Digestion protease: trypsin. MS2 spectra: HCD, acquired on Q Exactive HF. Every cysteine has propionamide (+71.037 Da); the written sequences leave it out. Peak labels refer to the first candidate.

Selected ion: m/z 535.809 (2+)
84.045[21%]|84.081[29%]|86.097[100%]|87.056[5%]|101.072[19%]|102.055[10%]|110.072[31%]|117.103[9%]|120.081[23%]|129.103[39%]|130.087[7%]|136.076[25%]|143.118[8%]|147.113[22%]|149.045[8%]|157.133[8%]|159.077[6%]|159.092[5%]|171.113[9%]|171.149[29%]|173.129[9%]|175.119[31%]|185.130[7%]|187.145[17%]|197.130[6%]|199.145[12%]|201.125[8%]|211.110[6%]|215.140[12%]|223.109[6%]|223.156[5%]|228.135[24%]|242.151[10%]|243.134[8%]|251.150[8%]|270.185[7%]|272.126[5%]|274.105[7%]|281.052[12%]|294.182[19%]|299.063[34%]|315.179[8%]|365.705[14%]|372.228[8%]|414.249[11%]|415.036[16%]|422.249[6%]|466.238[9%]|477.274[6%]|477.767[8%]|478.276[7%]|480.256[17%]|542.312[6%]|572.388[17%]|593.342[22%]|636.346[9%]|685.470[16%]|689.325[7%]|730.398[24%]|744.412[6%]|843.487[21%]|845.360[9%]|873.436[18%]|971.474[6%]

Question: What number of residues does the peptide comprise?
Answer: Peptide length = 9 residues.

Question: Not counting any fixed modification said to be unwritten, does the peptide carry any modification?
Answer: Modifications to report: none.

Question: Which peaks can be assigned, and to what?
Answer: {"175.12": "y1", "480.26": "y4", "593.34": "y5", "730.40": "y6", "365.71": "y6^2", "843.49": "y7", "422.25": "y7^2", "228.14": "b2", "478.28": "b4", "315.18": "y3-H2O", "477.27": "y8-H2O^2", "477.77": "y8-NH3^2", "211.11": "b2-NH3", "84.05": "imm(Q-NH3)", "86.10": "imm(L/I)", "101.07": "imm(Q)", "110.07": "imm(H)", "120.08": "imm(F)"}

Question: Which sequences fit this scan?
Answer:
1) VQLHIFTGR (near certain, 99%)

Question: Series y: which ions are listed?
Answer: y1, y4, y5, y6 and y7.

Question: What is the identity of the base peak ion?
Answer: mz=86.097; ion=imm(L/I); description=the immonium ion of leucine or isoleucine